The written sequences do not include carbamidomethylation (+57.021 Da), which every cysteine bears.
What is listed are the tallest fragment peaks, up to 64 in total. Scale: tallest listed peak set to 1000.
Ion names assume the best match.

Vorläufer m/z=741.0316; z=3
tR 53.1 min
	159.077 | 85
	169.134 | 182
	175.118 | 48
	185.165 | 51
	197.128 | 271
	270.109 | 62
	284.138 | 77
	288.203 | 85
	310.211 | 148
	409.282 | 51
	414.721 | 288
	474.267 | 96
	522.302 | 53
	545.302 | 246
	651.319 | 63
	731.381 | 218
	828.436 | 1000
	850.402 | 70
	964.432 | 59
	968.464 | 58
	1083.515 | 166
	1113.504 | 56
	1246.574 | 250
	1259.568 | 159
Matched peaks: 175.118 is y(1) +R; 288.203 is y(2) +I; 474.267 is y(4) +GE; 545.302 is y(5) +A; 731.381 is y(6) +W; 828.436 is y(7) +P; 414.721 is y(7)²⁺; 159.077 is b(2) +GT; 651.319 is b(7); 1083.515 is b(11); 1246.574 is b(12) +Y; 284.138 is internal PW
Leading candidate: GTGIANHVFEGYFPWAGEIR
Confidence in the match: 0.99
Alternatives: n/a
Formula: C104H145N27O28; Calculated monoisotopic mass: 2220.0752 Da; Precursor error: -1.0 ppm; Share of listed intensity explained: 68%; Cleavages seen: 10 of 19; Protein match: Large ribosomal subunit assembly factor BipA (bipA, A0A9R0P5I1); Position in protein: 493-512; Precursor neutral mass: 2220.073 Da

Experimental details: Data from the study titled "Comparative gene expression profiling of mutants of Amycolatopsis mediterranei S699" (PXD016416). Material from Amycolatopsis mediterranei S699 was analysed. Conditions of this sample: material: cells. The peptides come from proteins digested with trypsin. Source instrument: Q Exactive.